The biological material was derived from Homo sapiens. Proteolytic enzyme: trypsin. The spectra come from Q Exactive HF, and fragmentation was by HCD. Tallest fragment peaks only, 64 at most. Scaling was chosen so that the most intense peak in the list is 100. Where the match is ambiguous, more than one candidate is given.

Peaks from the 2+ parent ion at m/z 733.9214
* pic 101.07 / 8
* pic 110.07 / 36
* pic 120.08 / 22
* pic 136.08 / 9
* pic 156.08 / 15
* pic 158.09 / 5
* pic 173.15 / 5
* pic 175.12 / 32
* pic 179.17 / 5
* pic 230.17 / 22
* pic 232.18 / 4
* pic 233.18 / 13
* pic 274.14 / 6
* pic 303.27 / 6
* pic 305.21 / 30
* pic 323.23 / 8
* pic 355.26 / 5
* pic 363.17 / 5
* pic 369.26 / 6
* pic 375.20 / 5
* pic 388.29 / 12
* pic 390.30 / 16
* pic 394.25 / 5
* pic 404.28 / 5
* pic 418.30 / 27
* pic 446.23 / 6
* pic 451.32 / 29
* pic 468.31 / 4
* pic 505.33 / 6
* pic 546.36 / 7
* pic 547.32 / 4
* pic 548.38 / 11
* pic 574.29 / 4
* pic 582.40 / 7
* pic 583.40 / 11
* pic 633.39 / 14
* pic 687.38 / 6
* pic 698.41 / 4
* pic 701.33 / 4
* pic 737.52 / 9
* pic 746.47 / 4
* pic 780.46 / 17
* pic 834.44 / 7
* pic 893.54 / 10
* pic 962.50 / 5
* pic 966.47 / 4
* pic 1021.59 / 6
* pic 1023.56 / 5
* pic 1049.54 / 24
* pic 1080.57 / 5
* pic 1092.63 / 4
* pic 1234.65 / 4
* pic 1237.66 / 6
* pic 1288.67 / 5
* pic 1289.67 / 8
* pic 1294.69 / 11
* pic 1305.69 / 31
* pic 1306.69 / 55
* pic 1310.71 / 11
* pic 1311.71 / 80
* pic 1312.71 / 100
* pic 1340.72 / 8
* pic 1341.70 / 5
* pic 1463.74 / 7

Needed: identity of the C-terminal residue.
The residue is arginine (R).

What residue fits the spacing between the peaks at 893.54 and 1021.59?
The separation is 128.05, consistent with glutamine (Q) at residue mass 128.06.

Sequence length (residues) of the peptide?
Residue count: 10.

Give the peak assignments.
175.12,y1 +R
375.20,y3 +AE
446.23,y4 +A
574.29,y5 +Q
687.38,y6 +L
834.44,y7 +F
962.50,y8 +Q
1049.54,y9 +S
418.30,b1 +[TMTpro]-I
505.33,b2 +S
633.39,b3 +Q
780.46,b4 +F
893.54,b5 +L
1021.59,b6 +Q
1092.63,b7 +A
158.09,y1-NH3
390.30,a1
363.17,internal-SQF
101.07,Q immonium
120.08,F immonium
305.21,cleaved tag

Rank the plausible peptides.
#1 [TMTpro]-ISQFLQAAER 99%